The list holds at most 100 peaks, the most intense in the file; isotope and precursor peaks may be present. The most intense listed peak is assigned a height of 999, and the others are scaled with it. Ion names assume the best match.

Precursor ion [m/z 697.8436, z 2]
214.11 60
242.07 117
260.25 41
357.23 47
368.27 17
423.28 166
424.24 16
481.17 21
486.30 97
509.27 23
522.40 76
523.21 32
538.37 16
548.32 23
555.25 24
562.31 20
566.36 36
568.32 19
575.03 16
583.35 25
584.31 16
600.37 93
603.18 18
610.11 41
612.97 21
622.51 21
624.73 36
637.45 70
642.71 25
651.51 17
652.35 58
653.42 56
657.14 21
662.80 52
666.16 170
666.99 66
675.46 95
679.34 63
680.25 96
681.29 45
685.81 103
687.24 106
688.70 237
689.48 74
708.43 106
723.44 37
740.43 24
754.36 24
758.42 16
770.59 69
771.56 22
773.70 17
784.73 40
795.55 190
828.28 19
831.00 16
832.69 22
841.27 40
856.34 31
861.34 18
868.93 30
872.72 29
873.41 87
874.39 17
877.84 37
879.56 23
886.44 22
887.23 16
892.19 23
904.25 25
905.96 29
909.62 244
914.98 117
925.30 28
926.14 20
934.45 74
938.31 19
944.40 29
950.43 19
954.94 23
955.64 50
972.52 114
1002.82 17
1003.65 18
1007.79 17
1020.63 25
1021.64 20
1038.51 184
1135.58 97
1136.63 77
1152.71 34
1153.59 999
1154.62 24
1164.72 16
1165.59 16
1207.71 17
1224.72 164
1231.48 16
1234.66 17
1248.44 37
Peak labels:
y2 +LK 260.25
y3 +Y 423.28
y4 +V 522.40
y5 +D 637.45
y6 +A 708.43
y7 +S 795.55
y8 +N 909.62
y9 +E 1038.51
y10 +D 1153.59
y11 +A 1224.72
y11++ 612.97
b3 +(+57.02)-LAD 357.23
b4 +E 486.30
b5 +N 600.37
b6 +S 687.24
b7 +A 758.42
b8 +D 873.41
b9 +V 972.52
b10 +Y 1135.58
y9-H2O 1020.63
b5-NH3 583.35
b7-H2O 740.43
b8-NH3 856.34
parent-H2O++ 688.70
y3 isotope 424.24
y4 isotope 523.21
b8 isotope 874.39
y10 isotope 1154.62
Interpretation: (+57.02)-LADENSADVYLK (prob. 75%) / something unlisted (prob. 25%)
Measured neutral mass: 1393.673 Da

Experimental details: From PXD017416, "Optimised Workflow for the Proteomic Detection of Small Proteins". The sample material stems from Bacillus subtilis subsp. subtilis str. 168. The sample: strain: 168 trp+; material: cells; extract: trypsin digest; method: LTQ Orbitrap Elite, CID. Digest: trypsin. Fragmentation was carried out by CID. Fragment masses are of low resolution, good to about 0.5 m/z.